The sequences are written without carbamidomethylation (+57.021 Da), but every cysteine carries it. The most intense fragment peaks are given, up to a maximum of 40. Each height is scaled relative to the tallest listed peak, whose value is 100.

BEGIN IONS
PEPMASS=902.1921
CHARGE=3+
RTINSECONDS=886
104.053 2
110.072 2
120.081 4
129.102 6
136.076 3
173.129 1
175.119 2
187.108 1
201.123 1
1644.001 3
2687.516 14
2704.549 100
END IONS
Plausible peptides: {"RISGLIYEETRGVLKVFLENVIR": "60%", "anything else": "40%"}
Peak identities: immonium F at 120.081, immonium Y at 136.076, y1+ at 175.119, y14+ at 1644.001, parent+ at 2704.549

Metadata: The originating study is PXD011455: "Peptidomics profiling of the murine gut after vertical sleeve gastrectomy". Sample organism: Mus musculus. The sample: extract: 80% acetonitrile supernatant, HLB solid phase extraction, reduced and alkylated peptides. Enzyme: none (no digestion step). Instrument of acquisition: Q Exactive.